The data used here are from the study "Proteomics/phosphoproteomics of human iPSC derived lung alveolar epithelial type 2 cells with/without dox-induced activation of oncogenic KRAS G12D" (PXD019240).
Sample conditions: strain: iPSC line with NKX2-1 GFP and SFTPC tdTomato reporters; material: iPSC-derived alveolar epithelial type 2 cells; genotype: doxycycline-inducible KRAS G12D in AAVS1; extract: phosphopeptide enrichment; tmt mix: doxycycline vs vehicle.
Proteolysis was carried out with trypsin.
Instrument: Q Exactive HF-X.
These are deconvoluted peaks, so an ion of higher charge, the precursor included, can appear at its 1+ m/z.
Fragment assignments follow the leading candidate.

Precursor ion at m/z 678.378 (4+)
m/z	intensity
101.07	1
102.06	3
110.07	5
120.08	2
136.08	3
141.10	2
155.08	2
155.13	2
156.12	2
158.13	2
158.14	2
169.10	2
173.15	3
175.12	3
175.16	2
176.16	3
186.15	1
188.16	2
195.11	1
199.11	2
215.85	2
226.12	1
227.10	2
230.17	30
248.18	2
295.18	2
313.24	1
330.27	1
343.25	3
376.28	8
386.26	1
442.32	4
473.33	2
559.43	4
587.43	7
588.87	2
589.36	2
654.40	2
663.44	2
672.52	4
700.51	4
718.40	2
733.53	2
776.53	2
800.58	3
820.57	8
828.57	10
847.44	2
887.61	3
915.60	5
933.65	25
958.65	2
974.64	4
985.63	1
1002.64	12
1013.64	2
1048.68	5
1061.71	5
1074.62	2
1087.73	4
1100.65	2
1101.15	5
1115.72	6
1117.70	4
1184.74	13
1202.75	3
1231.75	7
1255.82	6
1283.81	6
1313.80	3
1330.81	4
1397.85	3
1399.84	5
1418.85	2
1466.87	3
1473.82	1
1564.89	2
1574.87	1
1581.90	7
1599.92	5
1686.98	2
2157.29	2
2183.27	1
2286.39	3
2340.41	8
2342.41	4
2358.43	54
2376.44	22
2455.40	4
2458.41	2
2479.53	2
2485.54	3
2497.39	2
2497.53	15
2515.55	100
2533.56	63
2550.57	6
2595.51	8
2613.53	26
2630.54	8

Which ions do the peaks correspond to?
mz,ion
376.28,y1
733.53,y2
820.57,y3
933.65,y4
1048.68,y5
587.43,b1
700.51,b2
828.57,b3
915.60,b4
1002.64,b5
1115.72,b6
1117.70,y6-H3PO4
1231.75,y7-H3PO4
1330.81,y8-H3PO4
1184.74,b7-H3PO4
1283.81,b8-H3PO4
1397.85,b9-H3PO4
559.43,a1
672.52,a2
800.58,a3
887.61,a4
974.64,a5
1087.73,a6
101.07,immonium Q
230.17,intact tag

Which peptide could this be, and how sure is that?
[TMT6plex]-K[TMT6plex]IQSSLS[Phospho]VNS[Phospho]DISK[TMT6plex]K[TMT6plex] [very high, 99%]

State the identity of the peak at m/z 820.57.
The annotation at m/z 820.57 is y3, which stands for the last 3 residues (SKK), charge 1+.

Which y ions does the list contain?
y1, y2, y3, y4 and y5.

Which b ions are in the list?
b1, b2, b3, b4, b5 and b6.

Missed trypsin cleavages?
2, located after K1 and K14.